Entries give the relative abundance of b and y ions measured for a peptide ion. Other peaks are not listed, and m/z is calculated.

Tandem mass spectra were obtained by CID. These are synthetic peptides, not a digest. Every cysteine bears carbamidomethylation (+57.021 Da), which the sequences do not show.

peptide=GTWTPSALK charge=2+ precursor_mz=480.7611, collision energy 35
401.727; 100 <y7++>
515.319; 47 <y5>
616.366; 44 <y6>
802.446; 43 <y7>
452.250; 26 <y8++>
446.203; 23 <b4>
159.076; 16 <b2>
345.156; 7 <b3>
814.409; 7 <b8>
260.197; 3 <y2>
147.113; 3 <y1>
701.325; 2 <b7>
331.234; 1 <y3>
543.256; 1 <b5>
258.163; 1 <y5++>
630.288; 1 <b6>
308.687; 1 <y6++>
903.493; 1 <y8>

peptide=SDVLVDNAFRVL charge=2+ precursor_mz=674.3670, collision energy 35
559.285; 100 <b10++>
608.820; 52 <b11++>
1117.564; 35 <b10>
834.447; 23 <y7>
387.271; 13 <y3>
933.515; 13 <y8>
534.340; 13 <y4>
514.287; 11 <b5>
961.463; 8 <b9>
231.170; 7 <y2>
814.394; 7 <b8>
415.219; 6 <b4>
302.135; 6 <b3>
719.420; 5 <y6>
1046.599; 4 <y9>
1216.632; 4 <b11>
605.377; 4 <y5>
573.338; 3 <y10++>
629.314; 3 <b6>
743.357; 1 <b7>
523.803; 1 <y9++>
1145.668; 1 <y10>
203.066; 1 <b2>
467.261; 1 <y8++>
360.214; 1 <y6++>

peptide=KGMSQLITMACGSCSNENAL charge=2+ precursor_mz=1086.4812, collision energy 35
1020.934; 100 <b19++>
758.423; 25 <b7>
990.511; 18 <b9>
1061.548; 17 <b10>
1414.540; 15 <y13>
1182.451; 12 <y11>
859.471; 12 <b8>
928.394; 11 <b17++>
985.415; 10 <b18++>
1111.414; 10 <y10>
1313.492; 9 <y12>
1221.579; 9 <b11>
1365.632; 8 <b13>
951.384; 8 <y9>
807.330; 7 <y7>
763.335; 6 <b14++>
645.339; 5 <b6>
1527.624; 5 <y14>
863.873; 4 <b16++>
1612.695; 4 <b15>
894.362; 4 <y8>
1525.663; 4 <b14>
532.255; 4 <b5>
531.278; 3 <b10++>
1640.708; 3 <y15>
683.320; 3 <b13++>
560.267; 3 <y5>
1726.738; 3 <b16>
1768.766; 2 <y16>
647.299; 2 <y6>
446.225; 2 <y4>
404.196; 2 <b4>
1278.600; 2 <b12>
1855.781; 2 <b17>
1855.798; 2 <y17>
611.293; 1 <b11++>

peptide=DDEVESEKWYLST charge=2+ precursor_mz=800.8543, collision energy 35
1394.611; 100 <b11>
741.325; 74 <b12++>
697.809; 69 <b11++>
1281.527; 49 <b10>
1118.464; 23 <b9>
1142.536; 19 <y9>
1013.494; 17 <y8>
641.267; 16 <b10++>
675.247; 13 <b6>
669.324; 12 <y5>
588.215; 11 <b5>
459.172; 10 <b4>
932.384; 10 <b8>
743.341; 9 <y12++>
360.104; 8 <b3>
804.289; 7 <b7>
483.245; 6 <y4>
926.462; 6 <y7>
320.182; 6 <y3>
1241.605; 4 <y10>
559.735; 1 <b9++>
1481.643; 1 <b12>
621.306; 1 <y10++>
231.061; 1 <b2>
507.251; 1 <y8++>
399.213; 1 <y6++>
1370.647; 1 <y11>

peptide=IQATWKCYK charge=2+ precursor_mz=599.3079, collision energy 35
956.466; 100 <y7>
885.429; 33 <y6>
542.766; 28 <y8++>
242.150; 23 <b2>
470.207; 22 <y3>
784.381; 20 <y5>
478.737; 18 <y7++>
1051.503; 10 <b8>
313.187; 9 <b3>
888.440; 4 <b7>
414.235; 3 <b4>
310.176; 3 <y2>
526.255; 3 <b8++>
728.409; 3 <b6>
1084.524; 2 <y8>
443.218; 1 <y6++>
392.694; 1 <y5++>
444.723; 1 <b7++>

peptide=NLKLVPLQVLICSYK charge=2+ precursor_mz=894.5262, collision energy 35
1220.671; 100 <y10>
568.382; 37 <b5>
1319.739; 25 <y11>
780.963; 23 <y13++>
1432.823; 17 <y12>
469.313; 17 <b4>
557.239; 5 <y4>
783.407; 5 <y6>
837.505; 4 <y14++>
1231.814; 4 <b11>
356.229; 3 <b3>
670.323; 3 <y5>
882.475; 3 <y7>
1010.534; 2 <y8>
1005.646; 2 <b9>
778.519; 2 <b7>
1118.730; 2 <b10>
821.473; 1 <b14++>
397.208; 1 <y3>
1123.618; 1 <y9>
665.434; 1 <b6>
616.410; 1 <b11++>
1560.918; 1 <y13>
906.577; 1 <b8>
660.373; 1 <y11++>
310.176; 1 <y2>
1478.876; 1 <b13>
1391.844; 1 <b12>
1641.940; 1 <b14>
716.915; 1 <y12++>
503.326; 1 <b9++>
559.868; 1 <b10++>
562.313; 1 <y9++>
696.426; 1 <b12++>

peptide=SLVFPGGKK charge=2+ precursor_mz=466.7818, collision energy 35
732.440; 100 <y7>
633.372; 86 <y6>
486.303; 56 <y5>
201.123; 44 <b2>
366.724; 35 <y7++>
300.192; 27 <b3>
447.260; 8 <b4>
423.266; 6 <y8++>
786.451; 2 <b8>
389.251; 2 <y4>
243.655; 2 <y5++>
147.113; 1 <y1>
317.190; 1 <y6++>
544.313; 1 <b5>
332.229; 1 <y3>
658.356; 1 <b7>
275.208; 1 <y2>
601.334; 1 <b6>
393.729; 1 <b8++>
845.524; 1 <y8>
195.129; 1 <y4++>

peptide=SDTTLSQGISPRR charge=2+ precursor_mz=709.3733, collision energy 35
608.344; 100 <y11++>
1243.628; 5 <b12>
685.410; 3 <y6>
515.305; 3 <y4>
450.754; 2 <y8++>
428.273; 2 <y3>
900.501; 2 <y8>
1215.680; 2 <y11>
557.820; 2 <y10++>
507.296; 2 <y9++>
518.246; 1 <b5>
665.857; 1 <y12++>
605.278; 1 <b6>
628.389; 1 <y5>
343.209; 1 <y6++>
813.469; 1 <y7>
903.442; 1 <b9>
405.162; 1 <b4>
622.318; 1 <b12++>
407.238; 1 <y7++>
733.336; 1 <b7>
1013.585; 1 <y9>
304.114; 1 <b3>
790.358; 1 <b8>
1114.633; 1 <y10>
331.220; 1 <y2>
990.474; 1 <b10>
1087.527; 1 <b11>

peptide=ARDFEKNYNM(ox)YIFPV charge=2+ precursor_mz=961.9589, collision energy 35
854.893; 100 <b13++>
1561.710; 31 <b12>
781.359; 24 <b12++>
1708.779; 20 <b13>
619.283; 19 <b5>
747.378; 11 <b6>
903.419; 11 <b14++>
362.207; 11 <y3>
1024.485; 9 <b8>
1285.563; 8 <b10>
1138.528; 6 <b9>
861.421; 5 <b7>
1448.626; 5 <b11>
724.817; 5 <b11++>
490.241; 4 <b4>
1304.634; 4 <y10>
717.342; 3 <y11++>
643.285; 3 <b10++>
343.172; 3 <b3>
848.390; 3 <y13++>
1580.745; 2 <y12>
926.440; 2 <y14++>
785.390; 1 <y6>
1433.677; 1 <y11>
899.433; 1 <y7>
1695.772; 1 <y13>
1176.539; 1 <y9>
1062.496; 1 <y8>
569.767; 1 <b9++>
638.355; 1 <y5>
475.292; 1 <y4>
652.821; 1 <y10++>
512.746; 1 <b8++>
431.214; 1 <b7++>

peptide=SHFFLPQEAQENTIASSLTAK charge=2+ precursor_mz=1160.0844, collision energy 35
1687.850; 100 <y16>
632.319; 56 <b5>
519.235; 22 <b4>
519.314; 22 <y5>
1333.696; 15 <y13>
677.383; 15 <y7>
372.167; 12 <b3>
1134.600; 12 <y11>
1262.659; 10 <y12>
986.473; 10 <b8>
1057.510; 9 <b9>
1800.855; 9 <b16>
1800.934; 9 <y17>
1005.557; 7 <y10>
606.346; 7 <y6>
1462.738; 6 <y14>
1948.002; 6 <y18>
900.931; 5 <b16++>
900.971; 5 <y17++>
891.515; 5 <y9>
1314.611; 5 <b11>
857.415; 5 <b15++>
857.430; 5 <b7>
1642.786; 5 <b14>
1713.823; 5 <b15>
1185.569; 5 <b10>
790.467; 4 <y8>
1116.568; 4 <y20++>
1428.654; 2 <b12>
1529.702; 2 <b13>
432.282; 2 <y4>
1590.797; 2 <y15>
729.372; 1 <b6>
1887.887; 1 <b17>
667.352; 1 <y13++>
1000.989; 1 <b18++>
974.505; 1 <y18++>
821.897; 1 <b14++>
503.282; 1 <y10++>
795.902; 1 <y15++>
657.809; 1 <b11++>

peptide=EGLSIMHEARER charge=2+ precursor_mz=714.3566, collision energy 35
649.835; 100 <y11++>
1253.594; 27 <b11>
531.300; 17 <y4>
621.325; 17 <y10++>
897.413; 13 <b8>
797.401; 8 <y6>
464.725; 7 <y7++>
660.342; 7 <y5>
564.783; 6 <y9++>
1124.552; 6 <b10>
627.301; 6 <b11++>
768.371; 5 <b7>
521.267; 5 <y8++>
928.442; 4 <y7>
500.271; 3 <b5>
304.162; 3 <y2>
399.204; 3 <y6++>
631.312; 2 <b6>
1128.558; 2 <y9>
387.187; 2 <b4>
460.263; 2 <y3>
300.155; 2 <b3>
968.451; 1 <b9>
1041.526; 1 <y8>
1298.663; 1 <y11>
1241.642; 1 <y10>
449.210; 1 <b8++>

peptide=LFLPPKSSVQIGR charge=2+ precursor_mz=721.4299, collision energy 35
534.812; 100 <y10++>
1068.616; 23 <y10>
591.354; 14 <y11++>
971.563; 10 <y9>
486.285; 8 <y9++>
746.416; 7 <y7>
261.160; 5 <b2>
659.383; 5 <y6>
664.888; 3 <y12++>
874.510; 3 <y8>
374.244; 2 <b3>
437.759; 2 <y8++>
1181.700; 2 <y11>
572.352; 1 <y5>
345.224; 1 <y3>
473.283; 1 <y4>
1097.635; 1 <b10>
783.476; 1 <b7>
634.374; 1 <b12++>
471.297; 1 <b4>
1267.741; 1 <b12>
549.321; 1 <b10++>
568.349; 1 <b5>
232.140; 1 <y2>
1210.719; 1 <b11>
330.195; 1 <y6++>
969.577; 1 <b9>
870.508; 1 <b8>
485.292; 1 <b9++>
392.242; 1 <b7++>
1328.769; 1 <y12>

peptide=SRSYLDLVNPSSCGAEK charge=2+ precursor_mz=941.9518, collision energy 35
835.361; 100 <y8>
835.431; 100 <b7>
722.347; 99 <b6>
1048.473; 98 <y10>
1048.542; 98 <b9>
1161.557; 67 <y11>
934.499; 40 <b8>
868.899; 16 <b16++>
949.404; 15 <y9>
1276.584; 12 <y12>
651.277; 12 <y6>
738.309; 12 <y7>
607.320; 9 <b5>
1232.627; 9 <b11>
1736.791; 8 <b16>
898.436; 8 <y16++>
1607.748; 8 <b15>
564.245; 8 <y5>
1319.659; 7 <b12>
1145.595; 6 <b10>
404.214; 5 <y4>
1479.690; 5 <b13>
776.869; 4 <y14++>
804.378; 4 <b15++>
1389.668; 4 <y13>
1639.763; 3 <y15>
695.338; 3 <y13++>
638.796; 3 <y12++>
740.348; 3 <b13++>
418.184; 3 <y8++>
1536.711; 3 <b14>
820.385; 2 <y15++>
494.236; 2 <b4>
347.193; 2 <y3>
1552.731; 2 <y14>
573.301; 1 <b10++>
331.172; 1 <b3>
581.282; 1 <y11++>
616.817; 1 <b11++>
660.333; 1 <b12++>
475.206; 1 <y9++>
276.155; 1 <y2>